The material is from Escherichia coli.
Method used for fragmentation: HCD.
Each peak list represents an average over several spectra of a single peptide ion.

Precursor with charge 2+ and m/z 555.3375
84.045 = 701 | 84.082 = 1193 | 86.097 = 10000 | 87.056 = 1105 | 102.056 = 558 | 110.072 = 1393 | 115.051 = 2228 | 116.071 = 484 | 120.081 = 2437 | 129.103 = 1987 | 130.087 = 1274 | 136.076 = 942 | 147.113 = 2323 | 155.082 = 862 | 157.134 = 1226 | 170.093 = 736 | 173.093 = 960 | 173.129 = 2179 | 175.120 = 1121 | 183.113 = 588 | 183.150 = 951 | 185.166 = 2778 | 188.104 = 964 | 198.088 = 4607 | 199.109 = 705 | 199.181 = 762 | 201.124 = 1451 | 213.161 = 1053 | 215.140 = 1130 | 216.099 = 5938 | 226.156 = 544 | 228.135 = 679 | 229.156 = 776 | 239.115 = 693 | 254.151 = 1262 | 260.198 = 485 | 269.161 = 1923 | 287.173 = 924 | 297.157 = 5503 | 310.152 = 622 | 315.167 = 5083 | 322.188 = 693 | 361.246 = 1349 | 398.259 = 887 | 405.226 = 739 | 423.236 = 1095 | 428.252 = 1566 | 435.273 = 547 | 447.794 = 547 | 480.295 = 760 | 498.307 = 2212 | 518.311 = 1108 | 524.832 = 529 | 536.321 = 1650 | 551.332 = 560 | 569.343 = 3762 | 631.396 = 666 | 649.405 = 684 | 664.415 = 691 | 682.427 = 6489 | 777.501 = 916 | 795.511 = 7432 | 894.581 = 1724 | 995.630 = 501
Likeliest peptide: (+43.01)-ATVILAHTIK [secure, 99%]
Mods: carbamylation on the N-terminus; Chemical formula: C50H88N14O14; Share of listed intensity explained: 79%; Taxon: Escherichia coli
Fragment matches: 147.113 = y1 | 260.198 = y2 | 361.246 = y3 | 498.307 = y4 | 569.343 = y5 | 682.427 = y6 | 795.511 = y7 | 398.259 = y7++ | 894.581 = y8 | 447.794 = y8++ | 995.630 = y9 | 115.051 = b1 | 216.099 = b2 | 315.167 = b3 | 428.252 = b4 | 129.103 = y1-H2O | 130.087 = y1-NH3 | 480.295 = y4-H2O | 551.332 = y5-H2O | 664.415 = y6-H2O | 777.501 = y7-H2O | 198.088 = b2-H2O | 297.157 = b3-H2O | 87.056 = a1 | 188.104 = a2 | 287.173 = a3 | 173.129 = TV-CO internal | 183.113 = TV-H2O internal | 185.166 = VI-CO internal | 201.124 = TV internal | 213.161 = VI internal | 215.140 = TI internal | 239.115 = HT internal | 310.152 = AHT internal | 322.188 = LAH internal | 423.236 = LAHT internal | 435.273 = ILAH internal | 84.082 = Imm-K-NH3 | 86.097 = Imm-L/I | 110.072 = Imm-H